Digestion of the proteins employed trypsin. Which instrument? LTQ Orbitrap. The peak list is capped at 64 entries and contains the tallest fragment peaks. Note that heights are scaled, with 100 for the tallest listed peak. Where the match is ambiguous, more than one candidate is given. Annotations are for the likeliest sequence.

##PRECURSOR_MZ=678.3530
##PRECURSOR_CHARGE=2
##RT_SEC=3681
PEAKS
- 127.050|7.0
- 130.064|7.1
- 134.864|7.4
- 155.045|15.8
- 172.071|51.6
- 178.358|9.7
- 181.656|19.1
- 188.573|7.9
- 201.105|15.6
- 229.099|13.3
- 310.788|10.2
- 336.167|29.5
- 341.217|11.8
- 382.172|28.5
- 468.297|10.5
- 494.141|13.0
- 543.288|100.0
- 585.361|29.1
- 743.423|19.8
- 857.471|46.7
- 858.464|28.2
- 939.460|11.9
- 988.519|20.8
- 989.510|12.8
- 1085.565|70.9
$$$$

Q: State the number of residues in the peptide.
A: Residues: 13.

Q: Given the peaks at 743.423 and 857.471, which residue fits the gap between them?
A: Observed 114.048, residue mass 114.043, matched to asparagine (N).

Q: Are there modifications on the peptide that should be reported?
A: No, none.

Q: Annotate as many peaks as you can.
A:
y(10)++	543.288
y(10)	1085.565
b(2)	172.071
y(8)	857.471
y(5)	585.361
y(9)	988.519
y(7)	743.423
b(2)-NH3	155.045
PM-CO internal	201.105
PM internal	229.099

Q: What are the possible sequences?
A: GNVPMNGTPEIVK - high